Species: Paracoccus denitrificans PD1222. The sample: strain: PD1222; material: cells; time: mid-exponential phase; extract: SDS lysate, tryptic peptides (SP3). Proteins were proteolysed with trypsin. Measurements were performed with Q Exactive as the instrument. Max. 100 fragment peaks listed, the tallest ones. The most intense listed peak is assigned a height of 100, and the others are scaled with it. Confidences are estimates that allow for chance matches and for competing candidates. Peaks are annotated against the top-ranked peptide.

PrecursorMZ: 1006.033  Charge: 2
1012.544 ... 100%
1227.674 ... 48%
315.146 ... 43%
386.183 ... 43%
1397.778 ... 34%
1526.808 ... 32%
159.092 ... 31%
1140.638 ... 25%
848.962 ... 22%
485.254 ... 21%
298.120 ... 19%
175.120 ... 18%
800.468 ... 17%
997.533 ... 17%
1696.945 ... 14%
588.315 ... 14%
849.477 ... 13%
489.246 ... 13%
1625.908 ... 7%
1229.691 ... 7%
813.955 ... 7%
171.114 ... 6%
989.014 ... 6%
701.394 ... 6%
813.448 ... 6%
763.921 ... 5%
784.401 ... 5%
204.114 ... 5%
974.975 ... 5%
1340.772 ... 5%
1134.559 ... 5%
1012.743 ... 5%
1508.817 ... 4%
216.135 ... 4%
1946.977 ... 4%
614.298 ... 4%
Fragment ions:
| m/z | ion |
|---|---|
| 175.120 | y1 |
| 489.246 | y4 |
| 588.315 | y5 |
| 701.394 | y6 |
| 800.468 | y7 |
| 1012.544 | y9 |
| 1140.638 | y10 |
| 1227.674 | y11 |
| 1340.772 | y12 |
| 1397.778 | y13 |
| 1526.808 | y14 |
| 763.921 | y14++ |
| 1625.908 | y15 |
| 813.448 | y15++ |
| 1696.945 | y16 |
| 848.962 | y16++ |
| 315.146 | b2 |
| 386.183 | b3 |
| 485.254 | b4 |
| 614.298 | b5 |
| 784.401 | b7 |
| 1508.817 | y14-H2O |
| 298.120 | b2-NH3 |
| 997.533 | p-NH3++ |
| 171.114 | internal AV |
| 216.135 | internal SK |
| 159.092 | immonium W |
| 813.955 | y15++ isotope |
Possible identities:
- WQAVEGLSKPDVIVANER (prob. 99%)
Mods: none
Elemental formula: C89H143N25O28
Matched intensity: 92%
Bond coverage: 13 of 17
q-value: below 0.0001
Protein's organism: Paracoccus denitrificans
Measured neutral mass: 2010.051 Da